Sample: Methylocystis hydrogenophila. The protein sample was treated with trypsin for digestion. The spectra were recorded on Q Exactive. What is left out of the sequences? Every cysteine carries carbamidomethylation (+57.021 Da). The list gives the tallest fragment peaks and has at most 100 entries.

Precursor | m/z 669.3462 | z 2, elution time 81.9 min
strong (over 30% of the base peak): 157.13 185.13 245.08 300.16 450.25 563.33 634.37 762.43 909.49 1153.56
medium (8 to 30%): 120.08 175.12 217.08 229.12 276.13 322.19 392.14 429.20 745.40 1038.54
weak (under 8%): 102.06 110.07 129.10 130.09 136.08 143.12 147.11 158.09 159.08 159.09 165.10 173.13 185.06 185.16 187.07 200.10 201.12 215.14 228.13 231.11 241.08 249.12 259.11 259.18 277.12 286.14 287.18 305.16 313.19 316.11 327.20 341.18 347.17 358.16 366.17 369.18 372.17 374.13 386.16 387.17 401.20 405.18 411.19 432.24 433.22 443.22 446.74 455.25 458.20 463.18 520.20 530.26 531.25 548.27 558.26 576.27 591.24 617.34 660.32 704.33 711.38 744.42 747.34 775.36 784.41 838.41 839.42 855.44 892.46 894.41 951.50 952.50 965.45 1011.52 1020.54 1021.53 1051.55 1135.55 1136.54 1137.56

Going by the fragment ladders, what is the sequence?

Given a precursor m/z of 669.3462 and a charge of 2+, the neutral mass equals 1336.678 Da.

y ladder as read from the C-terminus, with water plus a proton (19.018) as the base:
y1 175.12: +156.10 = R
y2 322.19: +147.07 = F
y3 450.25: +128.06 = Q
y4 563.33: +113.08 = L/I
y5 634.37: +71.04 = A
y6 762.43: +128.06 = Q
y7 909.49: +147.06 = F
y8 1038.54: +129.05 = E
y9 1153.56: +115.02 = D
MH+ minus the last y ion: 184.13 = a gap that could be A + L/I

Starting from a proton (1.007), the b series reads from the N-terminus:
b2 185.13: +184.12 = a gap that could be A + L/I
b3 300.16: +115.03 = D
b4 429.20: +129.04 = E
b5 576.27: +147.07 = F
b6 704.33: +128.06 = Q
b7 775.36: +71.03 = A

These steps get as far as <184.12>DEFQALQFR, leaving the gaps open. Read L as L or I.

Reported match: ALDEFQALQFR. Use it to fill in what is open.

The gap of 184.12 is AL, calculated 184.121.
Total: 1336.678 Da calculated, 1336.678 Da from the precursor.

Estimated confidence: very strong, 99%
Peak assignments: 175.12 = y1, 322.19 = y2, 450.25 = y3, 563.33 = y4, 634.37 = y5, 762.43 = y6, 909.49 = y7, 455.25 = y7^2, 1038.54 = y8, 1153.56 = y9, 185.13 = b2, 300.16 = b3, 429.20 = b4, 576.27 = b5, 704.33 = b6, 775.36 = b7, 158.09 = y1-NH3, 305.16 = y2-NH3, 432.24 = y3-H2O, 433.22 = y3-NH3, 617.34 = y5-NH3, 745.40 = y6-NH3, 892.46 = y7-NH3, 446.74 = y7-NH3^2, 1020.54 = y8-H2O, 1135.55 = y9-H2O, 1136.54 = y9-NH3, 411.19 = b4-H2O, 558.26 = b5-H2O, 157.13 = a2, 401.20 = a4, 548.27 = a5, 200.10 = int QA, 201.12 = int LD-CO, 217.08 = int DE-CO, 229.12 = int LD, 245.08 = int DE, 249.12 = int EF-CO, 259.11 = int EF-H2O, 276.13 = int FQ, 277.12 = int EF, 313.19 = int QAL, 347.17 = int FQA, 358.16 = int LDE, 374.13 = int DEF-H2O, 387.17 = int EFQ-H2O, 392.14 = int DEF, 405.18 = int EFQ, 520.20 = int DEFQ, 102.06 = immonium E, 120.08 = immonium F